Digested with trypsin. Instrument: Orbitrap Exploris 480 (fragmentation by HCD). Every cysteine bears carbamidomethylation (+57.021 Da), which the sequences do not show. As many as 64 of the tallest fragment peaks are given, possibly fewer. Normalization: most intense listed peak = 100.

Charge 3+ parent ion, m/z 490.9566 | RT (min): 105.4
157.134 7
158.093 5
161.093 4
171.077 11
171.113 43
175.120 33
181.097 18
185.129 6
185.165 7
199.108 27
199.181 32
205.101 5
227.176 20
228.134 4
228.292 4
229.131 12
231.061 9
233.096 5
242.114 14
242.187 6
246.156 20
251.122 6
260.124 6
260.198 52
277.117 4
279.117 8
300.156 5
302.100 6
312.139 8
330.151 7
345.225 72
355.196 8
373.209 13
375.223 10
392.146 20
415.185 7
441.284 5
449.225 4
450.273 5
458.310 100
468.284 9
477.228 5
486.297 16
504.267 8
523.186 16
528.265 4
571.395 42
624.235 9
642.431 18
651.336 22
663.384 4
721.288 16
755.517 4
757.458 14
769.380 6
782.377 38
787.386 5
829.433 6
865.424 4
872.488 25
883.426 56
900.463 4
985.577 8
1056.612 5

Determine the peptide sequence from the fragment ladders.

The precursor's neutral mass is 1469.848 Da, given m/z 490.9566 and charge 3+.

y series read C-terminus first; origin at water plus a proton (19.018):
y1 175.120: +156.102 = R
y2 246.156: +71.036 = A
y3 345.225: +99.069 = V
y4 458.310: +113.085 = L/I
y5 571.395: +113.085 = L/I
y6 642.431: +71.036 = A
y7 757.458: +115.027 = D
y8 872.488: +115.030 = D
y9 985.577: +113.089 = L/I
y10 1056.612: +71.035 = A
Mass difference, last y ion to MH+: 414.24 = a stretch of undetermined residues

b ladder (N-terminus first), start = proton (1.007):
b2 227.176: +226.169 = perhaps L/I + L/I
b? 486.297: +259.121 = possibly K + M (order not shown)
b? 829.433: +343.136 = a stretch of undetermined residues
b? 900.463: +71.030 = A

Joining the ladders at b 227.176 and y 1056.612: 188.07 = possibly G + M, or S + T (order not shown)

Combined: <226.169><188.07>ALDDALLVAR. These steps give only the mass of each gap. L stands for leucine or isoleucine, which have the same mass.

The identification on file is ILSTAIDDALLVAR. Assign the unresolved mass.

Gap 226.169 -> IL (226.168)
Gap 188.07 -> ST (188.080)
Whole peptide: calculated 1469.845 Da, measured 1469.848.

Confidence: 0.99
Explained peaks: y4 (458.310) | y3 (345.225) | internal-VA (171.113) | y5 (571.395) | y1 (175.120) | a2 (199.181) | y8 (872.488) | b2 (227.176) | y2 (246.156) | y6 (642.431) | b5 (486.297) | internal-STA-H2O (242.114) | y7 (757.458) | internal-LSTA (373.209) | y2-NH3 (229.131) | internal-DD (231.061) | b5-H2O (468.284) | y9 (985.577) | internal-AIDD (415.185) | internal-AI-CO (157.134) | internal-DDA (302.100) | b8 (829.433) | internal-STA (260.124) | internal-AI (185.129) | y10 (1056.612) | y4-NH3 (441.284) | internal-AID (300.156) | y1-NH3 (158.093) | b9 (900.463)